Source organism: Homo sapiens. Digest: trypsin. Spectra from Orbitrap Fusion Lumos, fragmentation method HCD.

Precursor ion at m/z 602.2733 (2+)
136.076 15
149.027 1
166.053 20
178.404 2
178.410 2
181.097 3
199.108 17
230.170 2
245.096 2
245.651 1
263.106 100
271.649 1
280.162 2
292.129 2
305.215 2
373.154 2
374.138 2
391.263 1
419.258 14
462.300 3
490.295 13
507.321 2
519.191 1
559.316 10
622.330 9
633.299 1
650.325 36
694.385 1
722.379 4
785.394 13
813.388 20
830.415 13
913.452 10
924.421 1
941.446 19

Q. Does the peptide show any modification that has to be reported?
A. Yes. Mods: a TMTpro tag on the N-terminus, carbamidomethylation on C3 and oxidation on M7.

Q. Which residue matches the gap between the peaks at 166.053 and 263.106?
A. It works out to 97.053, which fits proline (P) (residue mass 97.053).

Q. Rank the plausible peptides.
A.
1. [TMTpro]-NAC[Carbamidomethyl]YQPM[Oxidation] 0.90

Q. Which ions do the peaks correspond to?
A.
263.11 → y2
650.33 → b3
166.05 → y1
813.39 → b4
941.45 → b5
199.11 → y2-CH4SO
136.08 → imm. Y
419.26 → b1
490.30 → b2
785.39 → a4
913.45 → a5
622.33 → a3
462.30 → a2
292.13 → internal YQ
373.15 → y3-H2O
374.14 → y3-NH3
305.22 → tag ion
245.10 → y2-H2O
633.30 → b3-NH3
924.42 → b5-NH3
391.26 → a1

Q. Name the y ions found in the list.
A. y1 and y2.

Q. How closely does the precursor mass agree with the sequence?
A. The theoretical value, m/z 602.2765, yields a relative error of -5.3 ppm.